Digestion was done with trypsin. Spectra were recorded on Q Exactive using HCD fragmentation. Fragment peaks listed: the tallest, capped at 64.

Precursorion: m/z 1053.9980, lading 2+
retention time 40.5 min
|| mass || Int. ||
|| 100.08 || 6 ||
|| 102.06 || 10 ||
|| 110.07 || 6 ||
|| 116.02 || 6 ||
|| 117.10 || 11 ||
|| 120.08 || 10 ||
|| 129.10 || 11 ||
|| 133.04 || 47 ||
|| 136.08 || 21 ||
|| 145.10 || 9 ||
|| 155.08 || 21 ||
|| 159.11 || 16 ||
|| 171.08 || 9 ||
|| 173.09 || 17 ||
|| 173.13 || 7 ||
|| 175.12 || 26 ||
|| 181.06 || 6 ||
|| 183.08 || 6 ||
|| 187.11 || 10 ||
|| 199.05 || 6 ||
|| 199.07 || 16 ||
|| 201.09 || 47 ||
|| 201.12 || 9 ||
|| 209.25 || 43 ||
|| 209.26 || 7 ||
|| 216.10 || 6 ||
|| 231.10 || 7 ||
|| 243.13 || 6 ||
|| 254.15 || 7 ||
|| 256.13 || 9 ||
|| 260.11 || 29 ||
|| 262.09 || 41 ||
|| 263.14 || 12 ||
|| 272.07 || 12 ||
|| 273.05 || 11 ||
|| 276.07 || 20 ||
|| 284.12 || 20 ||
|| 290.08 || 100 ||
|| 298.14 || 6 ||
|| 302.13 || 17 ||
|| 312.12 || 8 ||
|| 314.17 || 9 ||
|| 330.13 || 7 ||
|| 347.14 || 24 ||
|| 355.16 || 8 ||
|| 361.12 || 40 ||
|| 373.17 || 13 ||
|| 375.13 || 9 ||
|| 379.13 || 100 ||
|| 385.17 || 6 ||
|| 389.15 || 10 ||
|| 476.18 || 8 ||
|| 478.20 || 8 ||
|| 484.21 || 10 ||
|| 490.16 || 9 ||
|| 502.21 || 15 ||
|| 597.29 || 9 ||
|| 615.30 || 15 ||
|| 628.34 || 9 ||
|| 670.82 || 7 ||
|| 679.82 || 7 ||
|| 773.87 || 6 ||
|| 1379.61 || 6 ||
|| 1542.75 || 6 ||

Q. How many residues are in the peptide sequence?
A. The peptide has 19 residues.

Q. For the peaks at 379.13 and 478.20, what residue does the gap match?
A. For a gap of 99.07, the match is valine (V), with residue mass 99.07.

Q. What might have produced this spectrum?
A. ATEAELIEERDTALSVC(+57.02)EA - 99%

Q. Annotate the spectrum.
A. 102.06 = E immonium | 133.04 = C(cam) immonium | 145.10 = a2 | 155.08 = b2-H2O | 173.09 = b2 | 201.09 = y2-H2O | 284.12 = b3-H2O | 302.13 = b3 | 312.12 = internal EAE-H2O | 314.17 = internal AEL | 330.13 = internal EAE | 347.14 = internal SVC(+57.02) | 355.16 = b4-H2O | 361.12 = y3-H2O | 373.17 = b4 | 379.13 = y3 | 389.15 = internal VC(+57.02)E | 476.18 = internal SVC(+57.02)E | 478.20 = y4 | 484.21 = b5-H2O | 502.21 = b5 | 597.29 = b6-H2O | 615.30 = b6 | 670.82 = b12-H2O 2+ | 679.82 = b12 2+ | 1379.61 = y12 | 1542.75 = b14

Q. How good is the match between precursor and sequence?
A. With a calculated m/z of 1053.9966, the error comes to +1.3 ppm.

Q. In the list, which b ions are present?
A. b2, b3, b4, b5, b6, b12 and b14.